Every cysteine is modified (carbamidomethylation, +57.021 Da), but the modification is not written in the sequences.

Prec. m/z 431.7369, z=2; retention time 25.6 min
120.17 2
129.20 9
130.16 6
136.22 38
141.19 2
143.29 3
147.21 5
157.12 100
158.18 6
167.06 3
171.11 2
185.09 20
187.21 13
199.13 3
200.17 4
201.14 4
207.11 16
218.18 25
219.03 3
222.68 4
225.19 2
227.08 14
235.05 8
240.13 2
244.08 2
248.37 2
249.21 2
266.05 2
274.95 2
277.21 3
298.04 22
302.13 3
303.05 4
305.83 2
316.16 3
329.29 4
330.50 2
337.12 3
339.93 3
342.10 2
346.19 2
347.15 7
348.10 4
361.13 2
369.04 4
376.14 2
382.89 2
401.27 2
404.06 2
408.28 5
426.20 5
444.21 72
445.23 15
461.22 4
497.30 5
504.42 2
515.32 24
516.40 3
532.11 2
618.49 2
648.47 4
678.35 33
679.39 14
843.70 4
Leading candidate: ALYAPEAK
How sure: 99%
Alternatives: none
Calculated monoisotopic mass: 861.4596 Da | Precursor error: -0.4 ppm | Explained intensity: 68% | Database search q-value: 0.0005 | Neutral mass: 861.459 Da
Fragment matches:
129.20  y1-H2O+
136.22  Y immonium
147.21  y1+
157.12  a2+
167.06  b2-H2O+
185.09  b2+
200.17  y2-H2O+
201.14  y2-NH3+
218.18  y2+
222.68  y4++
347.15  y3+
401.27  b4-H2O+
426.20  y4-H2O+
444.21  y4+
445.23  y4+ isotope
497.30  y5-H2O+
515.32  y5+
678.35  y6+
679.39  y6+ isotope

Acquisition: The origin of the sample is Methylorubrum extorquens PA1. The sample: strain: PA1; material: bacterial cells. Enzymatic digestion was performed using trypsin. Which instrument and fragmentation? Orbitrap Fusion and HCD. Fragments were measured at unit resolution, so match them within 0.5 m/z.